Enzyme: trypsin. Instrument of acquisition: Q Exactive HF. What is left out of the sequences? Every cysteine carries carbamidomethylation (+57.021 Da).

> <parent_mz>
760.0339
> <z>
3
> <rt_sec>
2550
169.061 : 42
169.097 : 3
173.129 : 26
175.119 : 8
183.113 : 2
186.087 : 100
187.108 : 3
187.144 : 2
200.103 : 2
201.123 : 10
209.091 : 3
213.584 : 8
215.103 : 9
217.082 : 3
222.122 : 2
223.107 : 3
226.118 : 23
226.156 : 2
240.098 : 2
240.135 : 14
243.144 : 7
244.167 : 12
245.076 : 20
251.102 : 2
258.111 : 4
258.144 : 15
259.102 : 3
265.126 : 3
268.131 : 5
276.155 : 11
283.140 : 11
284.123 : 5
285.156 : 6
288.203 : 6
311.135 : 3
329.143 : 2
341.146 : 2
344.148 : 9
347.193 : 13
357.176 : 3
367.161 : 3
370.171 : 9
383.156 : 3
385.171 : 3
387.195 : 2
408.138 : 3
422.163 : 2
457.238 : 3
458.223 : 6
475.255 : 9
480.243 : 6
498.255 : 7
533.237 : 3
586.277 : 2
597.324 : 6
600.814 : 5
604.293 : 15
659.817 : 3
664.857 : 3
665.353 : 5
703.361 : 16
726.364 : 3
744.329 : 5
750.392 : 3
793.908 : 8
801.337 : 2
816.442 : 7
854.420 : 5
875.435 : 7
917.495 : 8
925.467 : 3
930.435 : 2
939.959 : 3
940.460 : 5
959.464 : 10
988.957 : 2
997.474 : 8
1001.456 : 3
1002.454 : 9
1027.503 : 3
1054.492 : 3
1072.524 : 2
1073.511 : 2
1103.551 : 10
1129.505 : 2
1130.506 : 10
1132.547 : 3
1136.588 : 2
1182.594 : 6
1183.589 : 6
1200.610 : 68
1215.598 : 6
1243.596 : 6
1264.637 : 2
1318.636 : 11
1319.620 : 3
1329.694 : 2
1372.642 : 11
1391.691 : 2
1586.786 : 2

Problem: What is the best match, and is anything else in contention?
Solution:
* GQVDEYSGNKPGETIVEQAEK | 99%

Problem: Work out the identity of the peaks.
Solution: 186.09 = b2; 1200.61 = y11; 169.06 = b2-NH3; 245.08 = internal-DE; 703.36 = y6; 258.14 = y2-H2O; 604.29 = y5; 347.19 = y3; 276.16 = y2; 1103.55 = y10; 344.15 = internal-VDE; 215.10 = internal-VD; 475.26 = y4; 793.91 = y15++; 917.50 = y8; 997.47 = y18++; 498.26 = internal-PGETI; 243.14 = internal-NK; 816.44 = y7; 875.44 = y16++; 458.22 = y4-NH3; 285.16 = b3; 1183.59 = y11-NH3; 597.32 = internal-PGETIV; 1182.59 = y11-H2O; 284.12 = internal-PGE; 940.46 = y17++ isotope; 268.13 = b3-NH3; 600.81 = y11++; 258.11 = internal-EQ; 311.14 = internal-EQA-H2O; 187.11 = internal-VD-CO; 457.24 = y4-H2O; 664.86 = y12++; 385.17 = internal-PGET; 408.14 = internal-DEY; 223.11 = internal-YS-CO; 750.39 = y14++; 217.08 = internal-DE-CO; 383.16 = b4-NH3; 939.96 = y17++; 259.10 = internal-SGN; 357.18 = internal-VEQ; 240.10 = internal-EQ-H2O; 251.10 = internal-YS; 329.14 = internal-EQA; 988.96 = y18-NH3++; 200.10 = internal-QA; 226.16 = internal-KP; 586.28 = y5-H2O

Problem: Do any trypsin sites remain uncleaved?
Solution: None present.

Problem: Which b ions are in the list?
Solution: b2 and b3.